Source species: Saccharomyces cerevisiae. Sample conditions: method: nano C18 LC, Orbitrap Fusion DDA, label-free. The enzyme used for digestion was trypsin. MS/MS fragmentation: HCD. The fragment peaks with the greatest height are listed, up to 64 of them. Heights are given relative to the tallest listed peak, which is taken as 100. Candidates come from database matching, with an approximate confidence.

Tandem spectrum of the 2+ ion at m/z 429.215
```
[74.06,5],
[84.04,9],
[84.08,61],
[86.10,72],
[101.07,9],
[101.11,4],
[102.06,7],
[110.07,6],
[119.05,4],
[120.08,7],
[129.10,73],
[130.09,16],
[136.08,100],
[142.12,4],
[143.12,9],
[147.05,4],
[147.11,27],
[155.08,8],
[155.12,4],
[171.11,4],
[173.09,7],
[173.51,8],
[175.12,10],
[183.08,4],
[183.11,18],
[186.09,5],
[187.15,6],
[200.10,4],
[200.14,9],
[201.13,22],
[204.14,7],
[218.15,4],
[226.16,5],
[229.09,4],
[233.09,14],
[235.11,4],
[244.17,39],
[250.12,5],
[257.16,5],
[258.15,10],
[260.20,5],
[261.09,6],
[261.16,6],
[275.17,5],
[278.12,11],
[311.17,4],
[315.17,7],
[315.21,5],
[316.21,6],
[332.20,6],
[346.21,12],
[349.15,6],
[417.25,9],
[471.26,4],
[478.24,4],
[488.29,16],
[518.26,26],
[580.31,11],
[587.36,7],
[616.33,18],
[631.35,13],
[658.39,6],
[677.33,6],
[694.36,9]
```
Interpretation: YNYAAQK
Probability correct: 0.99
PTMs: none
Chemical formula: C39H56N10O12
Intensity explained: 47%
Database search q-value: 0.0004
Source protein: NADPH-dependent alpha-keto amide reductase (YDL124W, Q07551)
Position in protein: 305-311
Protein's organism: Saccharomyces cerevisiae
Order not fixed by the main ion series: none
Peaks accounted for: 147.11 [y(1)] | 275.17 [y(2)] | 346.21 [y(3)] | 417.25 [y(4)] | 580.31 [y(5)] | 694.36 [y(6)] | 278.12 [b(2)] | 129.10 [y(1)-H2O] | 130.09 [y(1)-NH3] | 257.16 [y(2)-H2O] | 258.15 [y(2)-NH3] | 677.33 [y(6)-NH3] | 261.09 [b(2)-NH3] | 250.12 [a(2)] | 349.15 [internal NYA] | 84.04 [imm. Q-NH3] | 84.08 [imm. K-NH3] | 101.07 [imm. Q] | 101.11 [imm. K] | 136.08 [imm. Y]